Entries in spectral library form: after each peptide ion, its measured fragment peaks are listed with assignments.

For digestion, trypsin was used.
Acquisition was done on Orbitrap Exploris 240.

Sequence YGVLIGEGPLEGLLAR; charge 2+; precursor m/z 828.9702
mz=159.113; abundance=175
mz=171.113; abundance=133; label=internal IG
mz=175.096; abundance=128
mz=175.119; abundance=484; label=y_1
mz=177.112; abundance=632
mz=185.128; abundance=140; label=internal LA
mz=185.164; abundance=292; label=internal VL-CO
mz=187.108; abundance=114
mz=199.180; abundance=641; label=internal LI-CO
mz=203.083; abundance=360; label=b_2-H2O
mz=213.160; abundance=257; label=internal VL
mz=217.082; abundance=115
mz=221.092; abundance=1717; label=b_2
mz=227.175; abundance=408; label=internal LI
mz=227.825; abundance=124
mz=231.097; abundance=201
mz=244.092; abundance=151; label=internal GEG
mz=246.156; abundance=220; label=y_2
mz=270.181; abundance=839; label=internal GVL
mz=275.139; abundance=634
mz=277.154; abundance=139
mz=281.222; abundance=124
mz=284.197; abundance=110; label=internal LIG
mz=289.153; abundance=148
mz=292.164; abundance=116; label=a_3
mz=300.155; abundance=132; label=internal IGE
mz=320.160; abundance=4055; label=b_3
mz=334.176; abundance=290
mz=357.177; abundance=117; label=internal IGEG
mz=359.239; abundance=231; label=y_3
mz=383.264; abundance=291; label=internal GVLI
mz=388.223; abundance=655
mz=405.249; abundance=1171; label=a_4
mz=433.244; abundance=1618; label=b_4
mz=434.767; abundance=143; label=y_8^2+
mz=447.259; abundance=248
mz=456.243; abundance=117
mz=462.271; abundance=133
mz=463.275; abundance=170; label=y_9^2+
mz=490.265; abundance=156
mz=501.308; abundance=407
mz=506.224; abundance=111
mz=518.333; abundance=526; label=a_5
mz=529.346; abundance=1122; label=y_5
mz=546.327; abundance=130; label=b_5
mz=591.311; abundance=122
mz=619.306; abundance=172
mz=658.389; abundance=332; label=y_6
mz=778.424; abundance=149
mz=868.525; abundance=1566; label=y_8
mz=908.515; abundance=144; label=y_9-NH3
mz=925.546; abundance=3466; label=y_9
mz=944.505; abundance=119
mz=963.504; abundance=113
mz=1036.574; abundance=106; label=y_10-H2O
mz=1037.574; abundance=164
mz=1054.588; abundance=1351; label=y_10
mz=1076.578; abundance=144
mz=1093.599; abundance=259; label=y_11-H2O
mz=1094.588; abundance=370; label=y_11-NH3
mz=1111.610; abundance=9999; label=y_11
mz=1116.604; abundance=115
mz=1224.695; abundance=3654; label=y_12
mz=1337.780; abundance=887; label=y_13
Estimated confidence: near certain